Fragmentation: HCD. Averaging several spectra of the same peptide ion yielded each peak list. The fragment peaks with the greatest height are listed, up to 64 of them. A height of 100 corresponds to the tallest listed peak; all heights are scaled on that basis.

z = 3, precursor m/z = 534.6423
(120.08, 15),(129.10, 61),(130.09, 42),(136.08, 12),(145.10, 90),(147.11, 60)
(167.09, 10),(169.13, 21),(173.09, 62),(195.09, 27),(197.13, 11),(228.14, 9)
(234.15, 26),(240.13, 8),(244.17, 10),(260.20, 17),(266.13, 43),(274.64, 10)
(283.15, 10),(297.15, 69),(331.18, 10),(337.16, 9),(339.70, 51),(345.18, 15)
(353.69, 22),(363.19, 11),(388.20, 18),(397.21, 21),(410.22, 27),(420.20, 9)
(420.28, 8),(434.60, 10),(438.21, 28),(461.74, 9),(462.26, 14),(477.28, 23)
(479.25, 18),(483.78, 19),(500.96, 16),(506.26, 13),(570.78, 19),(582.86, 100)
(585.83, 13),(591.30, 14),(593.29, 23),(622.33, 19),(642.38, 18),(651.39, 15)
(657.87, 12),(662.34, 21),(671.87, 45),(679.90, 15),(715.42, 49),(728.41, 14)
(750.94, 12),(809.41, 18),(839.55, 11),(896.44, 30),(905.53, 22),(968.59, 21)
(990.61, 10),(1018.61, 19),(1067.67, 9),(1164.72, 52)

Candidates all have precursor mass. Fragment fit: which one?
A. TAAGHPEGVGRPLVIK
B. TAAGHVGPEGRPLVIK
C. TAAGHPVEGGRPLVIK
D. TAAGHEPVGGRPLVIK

Choice C, TAAGHPVEGGRPLVIK.

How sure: very strong, 99%
Annotated peaks: 147.11 y1, 260.20 y2, 839.55 y8, 420.28 y8^2, 968.59 y9, 1067.67 y10, 1164.72 y11, 582.86 y11^2, 651.39 y12^2, 679.90 y13^2, 715.42 y14^2, 477.28 y14^3, 750.94 y15^2, 500.96 y15^3, 173.09 b2, 438.21 b5, 622.33 b13^2, 671.87 b14^2, 728.41 b15^2, 129.10 y1-H2O, 130.09 y1-NH3, 420.20 b5-H2O, 145.10 a2, 410.22 a5, 167.09 int GH-CO, 169.13 int PV-CO, 195.09 int GH, 197.13 int PV, 266.13 int AGH, 337.16 int AAGH